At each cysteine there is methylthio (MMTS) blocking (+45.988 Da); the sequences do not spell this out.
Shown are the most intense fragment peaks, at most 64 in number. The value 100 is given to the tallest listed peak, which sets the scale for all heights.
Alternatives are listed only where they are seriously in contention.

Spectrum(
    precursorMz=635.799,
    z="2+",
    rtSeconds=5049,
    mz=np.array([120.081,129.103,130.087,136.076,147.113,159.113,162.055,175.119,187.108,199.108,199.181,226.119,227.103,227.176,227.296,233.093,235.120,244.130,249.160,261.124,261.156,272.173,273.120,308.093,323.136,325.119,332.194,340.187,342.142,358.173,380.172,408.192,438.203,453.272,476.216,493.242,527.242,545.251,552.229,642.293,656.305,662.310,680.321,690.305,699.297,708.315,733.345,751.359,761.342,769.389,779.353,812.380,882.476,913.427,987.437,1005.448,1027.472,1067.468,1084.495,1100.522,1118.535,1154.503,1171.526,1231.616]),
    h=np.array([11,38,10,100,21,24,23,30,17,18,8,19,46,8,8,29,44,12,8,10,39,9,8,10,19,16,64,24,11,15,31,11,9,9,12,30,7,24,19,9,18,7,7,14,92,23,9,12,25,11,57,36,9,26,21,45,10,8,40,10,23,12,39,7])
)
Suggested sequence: VSGNTIFCLDR (very high, 99%)
PTMs: only the fixed ones
Formula: C53H87N15O17S2
Theoretical neutral mass: 1269.5846 Da
Backbone bonds with an ion: 8 of 10
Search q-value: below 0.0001
Order taken from the database: C8-D10
Ions assigned: 120.08 (imm. F), 159.11 (a2), 175.12 (y1), 187.11 (b2), 226.12 (b3-H2O), 244.13 (b3), 273.12 (y2-NH3), 358.17 (b4), 552.23 (y4), 699.30 (y5), 812.38 (y6), 913.43 (y7), 1027.47 (y8), 1067.47 (y9-NH3), 1084.50 (y9), 1154.50 (y10-NH3), 1171.53 (y10)

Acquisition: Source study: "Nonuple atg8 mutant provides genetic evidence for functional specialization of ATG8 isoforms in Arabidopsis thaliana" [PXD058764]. The sample derives from Arabidopsis thaliana. Proteins were subjected to digestion with trypsin. Peptides were fragmented with HCD and the spectra were recorded on Orbitrap Exploris 480.